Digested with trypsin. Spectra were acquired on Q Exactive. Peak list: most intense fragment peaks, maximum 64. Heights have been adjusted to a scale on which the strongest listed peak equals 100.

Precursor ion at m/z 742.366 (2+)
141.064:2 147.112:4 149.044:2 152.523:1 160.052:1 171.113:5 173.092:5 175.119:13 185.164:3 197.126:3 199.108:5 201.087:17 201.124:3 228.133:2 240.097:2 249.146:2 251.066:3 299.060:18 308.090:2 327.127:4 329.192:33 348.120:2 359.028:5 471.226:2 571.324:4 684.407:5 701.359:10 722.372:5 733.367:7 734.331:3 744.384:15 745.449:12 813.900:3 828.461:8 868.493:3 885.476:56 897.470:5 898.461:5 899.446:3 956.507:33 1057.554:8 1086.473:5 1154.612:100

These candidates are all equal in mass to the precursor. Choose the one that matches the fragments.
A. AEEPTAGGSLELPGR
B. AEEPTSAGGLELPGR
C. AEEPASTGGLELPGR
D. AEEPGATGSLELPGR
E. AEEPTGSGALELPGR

Answer: A (AEEPTAGGSLELPGR).

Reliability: very likely, 90%
Fragment annotation:
mz,ion
171.113,internal PT-CO
173.092,a2
175.119,y1
199.108,internal PT
201.087,b2
201.124,internal SL
329.192,y3
571.324,y5
684.407,y6
733.367,parent-H2O(2+)
828.461,y8
885.476,y9
956.507,y10
1057.554,y11
1154.612,y12